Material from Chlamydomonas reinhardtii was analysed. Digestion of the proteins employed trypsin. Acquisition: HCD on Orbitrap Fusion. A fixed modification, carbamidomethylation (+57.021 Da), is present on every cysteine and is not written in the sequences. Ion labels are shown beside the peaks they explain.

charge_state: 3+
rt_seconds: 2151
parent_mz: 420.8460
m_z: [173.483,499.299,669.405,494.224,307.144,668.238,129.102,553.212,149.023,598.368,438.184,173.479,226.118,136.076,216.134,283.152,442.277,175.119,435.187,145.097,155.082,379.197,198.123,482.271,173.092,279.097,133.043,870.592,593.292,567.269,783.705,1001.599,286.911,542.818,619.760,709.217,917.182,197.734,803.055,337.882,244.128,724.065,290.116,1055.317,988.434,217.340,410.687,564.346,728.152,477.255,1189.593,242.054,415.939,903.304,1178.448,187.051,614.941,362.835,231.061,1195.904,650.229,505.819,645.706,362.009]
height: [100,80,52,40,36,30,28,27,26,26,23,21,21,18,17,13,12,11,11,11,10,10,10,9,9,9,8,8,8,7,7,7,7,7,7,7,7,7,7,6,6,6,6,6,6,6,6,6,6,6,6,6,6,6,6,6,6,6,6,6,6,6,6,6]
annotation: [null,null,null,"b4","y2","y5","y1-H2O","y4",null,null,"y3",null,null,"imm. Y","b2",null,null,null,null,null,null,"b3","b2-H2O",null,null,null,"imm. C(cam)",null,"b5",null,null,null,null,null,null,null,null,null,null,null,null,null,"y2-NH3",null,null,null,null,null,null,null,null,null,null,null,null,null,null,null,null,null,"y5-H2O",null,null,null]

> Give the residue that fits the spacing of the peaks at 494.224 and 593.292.
The difference is 99.068, which corresponds to valine (V), residue mass 99.068.

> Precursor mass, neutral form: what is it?
It is 1259.516 Da, since (m/z − 1.00728) × 3 gives that value.

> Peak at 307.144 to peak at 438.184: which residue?
Taking the difference yields 131.040, in agreement with methionine (M), residue mass 131.040.

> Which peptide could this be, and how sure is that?
1) SKYDVDDMCK (0.99)
Probable second peptide in the scan: ATAVGGPLR (2+), giving b2 173.092, y1 175.119, b3 244.128, y4 442.277, y5 499.299, y6 598.368, y7 669.405